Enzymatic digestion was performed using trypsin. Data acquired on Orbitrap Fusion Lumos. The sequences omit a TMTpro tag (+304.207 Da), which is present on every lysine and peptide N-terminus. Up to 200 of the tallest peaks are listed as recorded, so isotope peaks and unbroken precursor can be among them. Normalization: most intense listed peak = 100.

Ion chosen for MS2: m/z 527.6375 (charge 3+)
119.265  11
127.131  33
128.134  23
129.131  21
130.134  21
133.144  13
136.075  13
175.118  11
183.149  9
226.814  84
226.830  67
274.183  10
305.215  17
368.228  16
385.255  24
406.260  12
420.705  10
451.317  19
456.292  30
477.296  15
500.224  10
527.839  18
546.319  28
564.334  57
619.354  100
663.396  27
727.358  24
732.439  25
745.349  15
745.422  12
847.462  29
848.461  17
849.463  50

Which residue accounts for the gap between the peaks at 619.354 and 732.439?
The gap is 113.085, which matches leucine or isoleucine (L/I), residue mass 113.084.

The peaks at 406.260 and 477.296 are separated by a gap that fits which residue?
Gap of 71.036 observed, consistent with residue mass 71.037 for alanine (A).

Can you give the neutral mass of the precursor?
The value is 1579.891 Da, the product of (m/z − 1.00728) and 3.

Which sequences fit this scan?
TASVADIYAPIR
Estimated confidence: 99%

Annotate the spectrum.
reporter ion = 127.131, reporter ion = 128.134, reporter ion = 129.131, reporter ion = 130.134, reporter ion = 133.144, Y immonium = 136.075, y1 = 175.118, whole tag = 305.215, y3-NH3 = 368.228, y3 = 385.255, b1 = 406.260, y4 = 456.292, b2 = 477.296, b3-H2O = 546.319, b3 = 564.334, y5 = 619.354, b4 = 663.396, y6 = 732.439, y7 = 847.462, y7 13C = 848.461, b6 = 849.463

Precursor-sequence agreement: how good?
The deviation from the calculated m/z of 527.6371 is +0.8 ppm.

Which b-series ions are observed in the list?
b1, b2, b3, b4 and b6.